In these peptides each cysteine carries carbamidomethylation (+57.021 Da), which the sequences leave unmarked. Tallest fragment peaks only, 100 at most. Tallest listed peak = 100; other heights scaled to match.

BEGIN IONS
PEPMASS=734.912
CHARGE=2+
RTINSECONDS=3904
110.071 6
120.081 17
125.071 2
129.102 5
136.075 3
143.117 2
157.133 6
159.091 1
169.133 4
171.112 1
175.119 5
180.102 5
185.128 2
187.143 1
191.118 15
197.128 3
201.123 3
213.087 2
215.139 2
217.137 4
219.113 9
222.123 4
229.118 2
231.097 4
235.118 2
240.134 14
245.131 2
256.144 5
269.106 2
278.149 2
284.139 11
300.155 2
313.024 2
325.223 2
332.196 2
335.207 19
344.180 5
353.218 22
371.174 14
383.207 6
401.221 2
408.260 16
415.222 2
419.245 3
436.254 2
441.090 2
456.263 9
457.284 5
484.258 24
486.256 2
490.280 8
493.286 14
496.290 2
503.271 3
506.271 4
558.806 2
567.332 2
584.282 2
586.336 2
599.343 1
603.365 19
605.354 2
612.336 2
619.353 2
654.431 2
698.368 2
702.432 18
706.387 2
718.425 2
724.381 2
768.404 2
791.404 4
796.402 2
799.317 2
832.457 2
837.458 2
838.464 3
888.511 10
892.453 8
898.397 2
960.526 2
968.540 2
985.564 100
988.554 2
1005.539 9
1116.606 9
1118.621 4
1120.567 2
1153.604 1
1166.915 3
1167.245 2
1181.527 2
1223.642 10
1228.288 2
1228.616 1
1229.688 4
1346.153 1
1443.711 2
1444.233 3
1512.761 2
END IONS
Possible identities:
  [-17.0265]-QKLMPWVLAMIR 0.99
Protein's organism: Homo sapiens; Residues the ladder does not order: Q1-K2, M10-I11
Fragment matches:
LA-CO internal: 157.133
W immonium: 159.091
y1: 175.119
LA internal: 185.128
LM-CO internal: 217.137
b2-H2O: 222.123
b2: 240.134
LM internal: 245.131
PW-CO internal: 256.144
PW internal: 284.139
a3: 325.223
b3-H2O: 335.207
b3: 353.218
PWV internal: 383.207
y3: 419.245
a4: 456.263
b4: 484.258
y4: 490.280
y8++: 493.286
PWVL internal: 496.290
y9++: 558.806
PWVLA internal: 567.332
y5-NH3: 586.336
y5: 603.365
PWVLAM internal: 698.368
y6: 702.432
y7: 888.511
y8-NH3: 968.540
y8: 985.564
y9: 1116.606
y10: 1229.688

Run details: Source organism: Homo sapiens. Digest: trypsin. Precursor fragmentation: HCD.